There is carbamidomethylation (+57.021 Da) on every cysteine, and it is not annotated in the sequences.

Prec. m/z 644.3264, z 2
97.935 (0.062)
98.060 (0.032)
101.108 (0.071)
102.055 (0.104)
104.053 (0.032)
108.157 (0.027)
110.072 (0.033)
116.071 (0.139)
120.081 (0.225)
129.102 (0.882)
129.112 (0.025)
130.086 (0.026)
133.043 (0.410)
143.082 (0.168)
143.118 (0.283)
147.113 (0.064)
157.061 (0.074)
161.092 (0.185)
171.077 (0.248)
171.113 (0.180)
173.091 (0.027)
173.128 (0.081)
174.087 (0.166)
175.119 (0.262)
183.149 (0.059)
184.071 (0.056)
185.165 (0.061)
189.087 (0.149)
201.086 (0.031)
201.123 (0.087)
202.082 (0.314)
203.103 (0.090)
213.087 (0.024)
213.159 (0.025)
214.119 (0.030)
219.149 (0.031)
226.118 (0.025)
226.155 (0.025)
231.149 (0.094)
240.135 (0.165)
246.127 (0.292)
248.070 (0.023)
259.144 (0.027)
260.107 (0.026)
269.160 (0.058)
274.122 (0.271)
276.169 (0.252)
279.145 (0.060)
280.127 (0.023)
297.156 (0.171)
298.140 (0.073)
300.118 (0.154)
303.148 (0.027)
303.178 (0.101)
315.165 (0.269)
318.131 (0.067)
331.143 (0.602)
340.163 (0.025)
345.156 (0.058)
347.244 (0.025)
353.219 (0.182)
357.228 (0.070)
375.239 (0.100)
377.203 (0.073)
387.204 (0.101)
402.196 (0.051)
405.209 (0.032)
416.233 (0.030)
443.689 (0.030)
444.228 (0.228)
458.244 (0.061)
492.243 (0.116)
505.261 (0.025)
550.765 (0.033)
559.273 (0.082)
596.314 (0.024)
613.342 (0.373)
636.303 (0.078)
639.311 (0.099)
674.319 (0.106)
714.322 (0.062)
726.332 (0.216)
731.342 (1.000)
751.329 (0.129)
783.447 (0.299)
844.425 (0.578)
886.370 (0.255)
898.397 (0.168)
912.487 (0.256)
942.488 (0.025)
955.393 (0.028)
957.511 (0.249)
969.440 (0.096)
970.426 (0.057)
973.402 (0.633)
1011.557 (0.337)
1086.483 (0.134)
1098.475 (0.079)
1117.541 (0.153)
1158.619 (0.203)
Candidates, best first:
#1 AVCLIGNQEQR, 0.99
Elemental formula: C52H90N18O18S
Backbone bonds with an ion: 7 of 10
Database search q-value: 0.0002
Source protein: Uncharacterized protein (NEMVEDRAFT_v1g226879, A7S667)
Location: 221-231
Order taken from the database: A1-V2, N7-E9
Matched peaks: 175.12 -> y1+ +R, 303.18 -> y2+ +Q, 674.32 -> y5+ +NQE, 731.34 -> y6+ +G, 844.43 -> y7+ +I, 957.51 -> y8+ +L, 1117.54 -> y9+ +C, 559.27 -> y9++, 171.11 -> b2+ +AV, 331.14 -> b3+ +C, 444.23 -> b4+ +L, 714.32 -> y6-NH3+, 550.77 -> y9-NH3++, 143.12 -> a2+, 303.15 -> a3+, 416.23 -> a4+, 387.20 -> int. CLI, 102.06 -> imm. E, 129.11 -> imm. R, 133.04 -> imm. C(cam)
Likely interfering peptide: NSLSCSFSETR, charge 2, m/z 644.29; its peaks: 202.08 -> b2+, 276.17 -> y2+, 315.17 -> b3+, 402.20 -> b4+, 405.21 -> y3+, 492.24 -> y4+, 639.31 -> y5+, 886.37 -> y7+, 973.40 -> y8+, 1086.48 -> y9+

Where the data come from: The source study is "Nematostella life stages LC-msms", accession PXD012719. The sample was taken from Nematostella vectensis. Proteins were digested with trypsin. Instrument: Q Exactive (fragmentation by HCD).